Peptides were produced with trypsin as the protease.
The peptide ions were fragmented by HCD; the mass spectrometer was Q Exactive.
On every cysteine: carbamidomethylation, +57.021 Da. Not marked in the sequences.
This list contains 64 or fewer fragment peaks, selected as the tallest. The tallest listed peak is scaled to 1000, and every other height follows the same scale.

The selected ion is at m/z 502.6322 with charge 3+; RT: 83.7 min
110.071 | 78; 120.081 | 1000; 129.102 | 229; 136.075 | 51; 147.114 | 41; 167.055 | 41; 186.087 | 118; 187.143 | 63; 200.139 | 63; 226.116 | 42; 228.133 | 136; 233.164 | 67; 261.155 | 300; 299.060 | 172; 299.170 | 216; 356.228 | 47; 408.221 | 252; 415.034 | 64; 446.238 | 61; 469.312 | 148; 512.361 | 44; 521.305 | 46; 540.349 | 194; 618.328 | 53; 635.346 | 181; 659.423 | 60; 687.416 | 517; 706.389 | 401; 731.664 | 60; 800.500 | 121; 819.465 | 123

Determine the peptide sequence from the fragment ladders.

The precursor is at m/z 502.6322, its charge is 3+, and its neutral mass is 1504.875 Da.

Reading from the C-terminal end, the y series starts at water plus a proton (19.018):
y1 147.114: +128.096 = K
y2 261.155: +114.041 = N
y3 408.221: +147.066 = F
y4 521.305: +113.084 = L/I
y5 635.346: +114.041 = N
y6 706.389: +71.043 = A
y7 819.465: +113.076 = L/I
From the last y ion to the whole peptide (MH+): 686.42 = a gap, left open

b-ion ladder, read starting at the N-terminus, from a single proton (1.007):
b ion 356.228: +355.221 = a gap, left open
b ion 469.312: +113.084 = L/I
b ion 540.349: +71.037 = A
b ion 687.416: +147.067 = F
b ion 800.500: +113.084 = L/I

Combined: [355.221 Da]LAFLANLFNK. These steps give only the mass of each gap. Any L could be I.

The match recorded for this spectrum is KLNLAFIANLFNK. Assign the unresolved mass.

355.221: KLN, 355.222 by calculation
The whole peptide comes to 1504.877 Da, against 1504.875 measured.

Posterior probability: 99%
Assignments: 147.114 -> y1 | 261.155 -> y2 | 408.221 -> y3 | 521.305 -> y4 | 635.346 -> y5 | 706.389 -> y6 | 819.465 -> y7 | 356.228 -> b3 | 469.312 -> b4 | 540.349 -> b5 | 687.416 -> b6 | 800.500 -> b7 | 129.102 -> y1-H2O | 618.328 -> y5-NH3 | 659.423 -> a6 | 186.087 -> int. AN | 200.139 -> int. LN-CO | 228.133 -> int. LN | 299.170 -> int. NLA | 446.238 -> int. NLAF | 120.081 -> immonium F